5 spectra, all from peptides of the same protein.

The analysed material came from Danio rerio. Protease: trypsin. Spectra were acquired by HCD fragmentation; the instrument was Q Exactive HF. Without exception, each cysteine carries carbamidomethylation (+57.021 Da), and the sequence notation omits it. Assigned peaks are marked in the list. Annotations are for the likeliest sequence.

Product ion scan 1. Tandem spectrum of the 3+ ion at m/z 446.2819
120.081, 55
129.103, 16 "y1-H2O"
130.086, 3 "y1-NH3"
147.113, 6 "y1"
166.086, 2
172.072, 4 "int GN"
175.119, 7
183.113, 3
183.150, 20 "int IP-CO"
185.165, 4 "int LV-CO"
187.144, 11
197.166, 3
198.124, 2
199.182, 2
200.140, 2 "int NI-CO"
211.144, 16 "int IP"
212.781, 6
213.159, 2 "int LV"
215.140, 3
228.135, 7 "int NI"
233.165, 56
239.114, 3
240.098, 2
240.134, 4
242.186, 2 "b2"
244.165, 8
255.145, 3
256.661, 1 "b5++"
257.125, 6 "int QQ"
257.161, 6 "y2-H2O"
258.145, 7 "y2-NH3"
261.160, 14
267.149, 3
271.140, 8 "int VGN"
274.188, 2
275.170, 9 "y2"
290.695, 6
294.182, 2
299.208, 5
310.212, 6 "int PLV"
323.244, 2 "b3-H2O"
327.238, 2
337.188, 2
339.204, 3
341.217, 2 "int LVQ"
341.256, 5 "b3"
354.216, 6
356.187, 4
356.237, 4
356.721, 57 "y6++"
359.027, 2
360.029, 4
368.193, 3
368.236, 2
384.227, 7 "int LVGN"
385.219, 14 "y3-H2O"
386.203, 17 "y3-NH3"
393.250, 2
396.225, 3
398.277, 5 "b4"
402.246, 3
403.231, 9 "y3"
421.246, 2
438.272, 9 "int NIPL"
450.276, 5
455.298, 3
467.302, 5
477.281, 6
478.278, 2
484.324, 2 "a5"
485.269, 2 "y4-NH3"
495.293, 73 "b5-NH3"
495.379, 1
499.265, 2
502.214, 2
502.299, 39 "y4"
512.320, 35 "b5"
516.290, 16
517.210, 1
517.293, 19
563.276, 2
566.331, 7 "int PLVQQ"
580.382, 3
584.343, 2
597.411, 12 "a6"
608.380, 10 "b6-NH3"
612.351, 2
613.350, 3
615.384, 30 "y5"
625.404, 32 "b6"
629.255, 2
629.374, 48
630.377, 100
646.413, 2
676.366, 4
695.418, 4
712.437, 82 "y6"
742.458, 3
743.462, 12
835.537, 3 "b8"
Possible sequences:
1. KLVGNIPLVQQK [99%]

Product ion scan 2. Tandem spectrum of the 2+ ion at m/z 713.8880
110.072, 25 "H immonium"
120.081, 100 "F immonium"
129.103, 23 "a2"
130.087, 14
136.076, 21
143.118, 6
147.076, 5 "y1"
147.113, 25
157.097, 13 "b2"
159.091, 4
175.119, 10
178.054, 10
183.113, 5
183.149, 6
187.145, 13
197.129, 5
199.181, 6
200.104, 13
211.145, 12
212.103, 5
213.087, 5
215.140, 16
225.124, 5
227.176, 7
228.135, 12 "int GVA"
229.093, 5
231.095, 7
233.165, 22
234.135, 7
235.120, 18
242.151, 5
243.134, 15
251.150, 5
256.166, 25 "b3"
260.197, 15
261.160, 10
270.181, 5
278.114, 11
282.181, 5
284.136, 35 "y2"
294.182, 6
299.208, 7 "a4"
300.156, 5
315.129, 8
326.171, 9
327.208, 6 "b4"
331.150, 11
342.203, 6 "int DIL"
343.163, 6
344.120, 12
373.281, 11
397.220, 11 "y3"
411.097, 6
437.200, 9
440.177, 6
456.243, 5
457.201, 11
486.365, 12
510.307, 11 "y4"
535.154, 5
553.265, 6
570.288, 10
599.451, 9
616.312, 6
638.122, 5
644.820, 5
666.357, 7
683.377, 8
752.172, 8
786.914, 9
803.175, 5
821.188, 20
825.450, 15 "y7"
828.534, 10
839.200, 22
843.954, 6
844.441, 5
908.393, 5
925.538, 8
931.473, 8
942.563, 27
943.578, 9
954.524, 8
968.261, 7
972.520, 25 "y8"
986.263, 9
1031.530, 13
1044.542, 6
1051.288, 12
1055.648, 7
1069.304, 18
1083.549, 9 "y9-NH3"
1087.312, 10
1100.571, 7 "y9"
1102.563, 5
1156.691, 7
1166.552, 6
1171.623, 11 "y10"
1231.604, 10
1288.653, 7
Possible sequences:
1. VGVAQFSDILLHQ [99%]

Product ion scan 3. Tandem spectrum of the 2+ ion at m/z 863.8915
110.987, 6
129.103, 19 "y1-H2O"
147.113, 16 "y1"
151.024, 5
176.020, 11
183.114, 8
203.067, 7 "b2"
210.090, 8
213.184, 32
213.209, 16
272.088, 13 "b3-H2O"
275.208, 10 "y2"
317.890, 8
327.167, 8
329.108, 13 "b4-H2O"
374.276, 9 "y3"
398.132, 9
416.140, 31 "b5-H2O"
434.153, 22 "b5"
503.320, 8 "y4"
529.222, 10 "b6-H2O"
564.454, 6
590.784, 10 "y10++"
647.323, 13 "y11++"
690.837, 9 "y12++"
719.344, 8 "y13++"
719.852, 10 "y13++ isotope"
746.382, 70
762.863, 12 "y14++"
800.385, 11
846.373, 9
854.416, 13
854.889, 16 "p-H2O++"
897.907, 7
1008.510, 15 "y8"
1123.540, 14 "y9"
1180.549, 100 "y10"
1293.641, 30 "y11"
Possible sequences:
1. DSSGSIGDNDFEEVKK [99%]

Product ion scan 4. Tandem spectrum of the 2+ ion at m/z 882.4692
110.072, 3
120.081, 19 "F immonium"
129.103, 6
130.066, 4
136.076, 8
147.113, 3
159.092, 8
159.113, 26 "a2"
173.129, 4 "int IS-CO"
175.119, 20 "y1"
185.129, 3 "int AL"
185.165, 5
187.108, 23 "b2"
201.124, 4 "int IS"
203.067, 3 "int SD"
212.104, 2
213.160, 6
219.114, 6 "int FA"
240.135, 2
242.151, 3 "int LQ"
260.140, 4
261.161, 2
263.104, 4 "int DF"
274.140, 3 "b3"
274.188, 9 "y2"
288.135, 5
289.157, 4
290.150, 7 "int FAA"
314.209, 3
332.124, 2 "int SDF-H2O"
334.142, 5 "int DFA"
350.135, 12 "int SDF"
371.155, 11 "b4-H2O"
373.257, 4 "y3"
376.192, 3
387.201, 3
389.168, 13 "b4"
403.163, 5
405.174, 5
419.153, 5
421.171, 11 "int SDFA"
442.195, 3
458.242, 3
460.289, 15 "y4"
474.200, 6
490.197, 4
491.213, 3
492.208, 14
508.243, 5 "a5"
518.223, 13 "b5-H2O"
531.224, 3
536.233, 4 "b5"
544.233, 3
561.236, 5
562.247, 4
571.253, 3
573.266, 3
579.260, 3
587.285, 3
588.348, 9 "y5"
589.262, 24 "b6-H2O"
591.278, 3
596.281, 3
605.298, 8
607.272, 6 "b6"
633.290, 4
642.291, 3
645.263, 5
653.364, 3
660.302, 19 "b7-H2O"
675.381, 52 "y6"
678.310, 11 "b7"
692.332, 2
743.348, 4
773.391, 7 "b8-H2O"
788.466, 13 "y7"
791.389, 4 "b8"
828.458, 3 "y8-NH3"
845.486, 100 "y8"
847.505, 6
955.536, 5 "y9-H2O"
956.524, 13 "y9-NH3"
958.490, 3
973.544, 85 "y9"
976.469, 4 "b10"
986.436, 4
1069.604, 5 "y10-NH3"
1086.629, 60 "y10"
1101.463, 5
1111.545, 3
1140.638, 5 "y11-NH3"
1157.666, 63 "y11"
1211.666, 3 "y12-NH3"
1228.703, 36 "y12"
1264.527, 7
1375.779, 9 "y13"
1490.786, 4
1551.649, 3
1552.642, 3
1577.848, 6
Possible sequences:
1. SVSDFAALQGISQSVVR [99%]

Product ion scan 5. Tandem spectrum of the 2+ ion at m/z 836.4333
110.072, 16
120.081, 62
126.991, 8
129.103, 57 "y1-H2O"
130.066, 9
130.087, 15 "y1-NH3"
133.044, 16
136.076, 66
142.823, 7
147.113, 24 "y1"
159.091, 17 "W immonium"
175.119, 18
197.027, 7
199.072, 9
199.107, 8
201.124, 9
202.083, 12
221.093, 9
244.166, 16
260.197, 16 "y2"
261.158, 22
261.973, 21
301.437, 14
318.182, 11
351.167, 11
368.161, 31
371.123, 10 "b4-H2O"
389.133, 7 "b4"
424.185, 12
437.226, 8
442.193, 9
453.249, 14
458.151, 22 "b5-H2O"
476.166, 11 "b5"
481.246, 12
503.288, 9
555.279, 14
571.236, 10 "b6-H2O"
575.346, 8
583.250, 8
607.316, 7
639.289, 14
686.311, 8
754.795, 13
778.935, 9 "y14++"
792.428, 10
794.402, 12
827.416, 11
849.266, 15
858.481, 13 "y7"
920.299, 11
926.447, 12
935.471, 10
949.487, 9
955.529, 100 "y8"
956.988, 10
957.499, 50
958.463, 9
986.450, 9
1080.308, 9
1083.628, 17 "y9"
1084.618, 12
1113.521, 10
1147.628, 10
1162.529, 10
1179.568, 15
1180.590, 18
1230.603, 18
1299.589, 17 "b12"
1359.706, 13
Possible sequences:
1. DGSESIKPPSWDILK [99%]

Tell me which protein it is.
Collagen alpha-6(VI) chain isoform X1 (LOC100535278, A0AC58H351).